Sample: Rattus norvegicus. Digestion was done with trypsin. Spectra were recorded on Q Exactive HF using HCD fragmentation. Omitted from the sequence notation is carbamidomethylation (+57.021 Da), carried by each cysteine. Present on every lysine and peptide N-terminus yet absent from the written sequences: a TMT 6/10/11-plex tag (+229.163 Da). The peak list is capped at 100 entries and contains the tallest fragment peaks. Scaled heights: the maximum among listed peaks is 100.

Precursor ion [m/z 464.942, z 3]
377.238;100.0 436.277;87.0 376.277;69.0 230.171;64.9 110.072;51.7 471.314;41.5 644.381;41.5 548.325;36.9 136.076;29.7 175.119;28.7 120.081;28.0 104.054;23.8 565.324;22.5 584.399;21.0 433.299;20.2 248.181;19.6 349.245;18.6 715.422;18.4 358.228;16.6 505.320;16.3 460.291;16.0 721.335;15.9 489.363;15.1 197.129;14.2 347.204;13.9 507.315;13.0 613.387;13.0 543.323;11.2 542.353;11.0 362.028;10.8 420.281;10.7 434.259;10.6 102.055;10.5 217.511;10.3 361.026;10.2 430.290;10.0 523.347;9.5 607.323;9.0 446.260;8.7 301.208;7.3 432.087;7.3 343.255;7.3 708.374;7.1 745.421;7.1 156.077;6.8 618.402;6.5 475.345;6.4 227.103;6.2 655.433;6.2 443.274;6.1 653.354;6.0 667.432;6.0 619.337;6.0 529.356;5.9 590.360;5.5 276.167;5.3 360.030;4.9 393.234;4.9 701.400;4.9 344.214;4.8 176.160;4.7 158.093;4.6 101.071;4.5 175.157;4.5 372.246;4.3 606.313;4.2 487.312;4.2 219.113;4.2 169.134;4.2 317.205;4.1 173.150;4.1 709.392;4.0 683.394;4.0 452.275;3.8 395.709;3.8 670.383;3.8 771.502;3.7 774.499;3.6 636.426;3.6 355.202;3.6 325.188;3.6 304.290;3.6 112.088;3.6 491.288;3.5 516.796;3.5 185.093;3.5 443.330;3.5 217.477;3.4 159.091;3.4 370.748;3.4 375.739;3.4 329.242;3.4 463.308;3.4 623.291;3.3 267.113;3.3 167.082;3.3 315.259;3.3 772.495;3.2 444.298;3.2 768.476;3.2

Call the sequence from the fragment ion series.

Taking the precursor at m/z 464.942 with its charge of 3+, we get a neutral mass of 1391.804 Da.

y ions, from the C-terminus, starting at water plus a proton (19.018):
y1 175.119: +156.101 = R
y2 276.167: +101.048 = T
y3 347.204: +71.037 = A
y4 460.291: +113.087 = L/I
y5 607.323: +147.032 = M(+15.99)
y6 708.374: +101.051 = T
Subtract the last y ion from the whole peptide (MH+): 684.44 = residues not identified by this step

b ladder (N-terminus first), start = proton (1.007):
b? 358.228: +357.221 = a gap, perhaps Q, or A + G, after taking off the terminal +229.16
b? 471.314: +113.086 = L/I
b? 584.399: +113.085 = L/I

Across the two ladders, b 584.399 to the complement of y 708.374: 101.05 = T

What the steps support is [357.221]LLTTM(ox)LATR; they leave the rest open. L is written for L/I.

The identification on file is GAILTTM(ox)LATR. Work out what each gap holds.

Gap 357.221 -> (tmt)-GA (357.222)
Calculated mass 1391.801 Da; observed 1391.804 Da.

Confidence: firm
Fragment assignments: 104.054 immonium M, 112.088 immonium R-NH3, 158.093 y1-NH3, 175.119 y1, 230.171 tag ion, 276.167 y2, 347.204 y3, 358.228 b2, 460.291 y4, 471.314 b3, 543.323 y5-CH4SO, 584.399 b4, 607.323 y5, 667.432 b5-H2O, 708.374 y6, 745.421 y7-CH4SO, 768.476 b6-H2O